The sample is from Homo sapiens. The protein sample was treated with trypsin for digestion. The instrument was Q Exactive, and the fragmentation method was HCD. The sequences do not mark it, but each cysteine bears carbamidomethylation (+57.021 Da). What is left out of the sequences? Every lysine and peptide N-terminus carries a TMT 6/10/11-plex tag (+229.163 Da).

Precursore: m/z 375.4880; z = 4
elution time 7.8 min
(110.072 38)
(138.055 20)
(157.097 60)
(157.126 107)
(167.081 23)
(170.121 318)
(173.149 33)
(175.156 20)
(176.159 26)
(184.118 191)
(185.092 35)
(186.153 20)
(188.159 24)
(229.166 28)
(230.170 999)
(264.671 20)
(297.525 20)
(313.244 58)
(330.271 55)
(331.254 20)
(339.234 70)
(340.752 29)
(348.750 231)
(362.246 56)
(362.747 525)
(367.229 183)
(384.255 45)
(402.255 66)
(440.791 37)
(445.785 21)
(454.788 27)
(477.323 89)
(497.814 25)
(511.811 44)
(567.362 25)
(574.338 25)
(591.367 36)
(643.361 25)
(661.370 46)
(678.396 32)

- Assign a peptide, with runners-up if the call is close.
  HKPSNTK
Chance of being right: 0.99

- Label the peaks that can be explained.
  imm(H) at 110.07, b1²⁺ at 184.12, whole tag at 230.17, a1 at 339.23, b2²⁺ at 362.75, b1 at 367.23, b4-H2O²⁺ at 445.79, b4²⁺ at 454.79, y2 at 477.32, b5²⁺ at 511.81, y3-NH3 at 574.34, y3 at 591.37, y4-NH3 at 661.37, y4 at 678.40

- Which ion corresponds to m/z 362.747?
  That's b2²⁺ at m/z 362.747, in other words the first 2 residues (HK), charge 2+.

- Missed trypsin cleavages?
  No missed cleavages.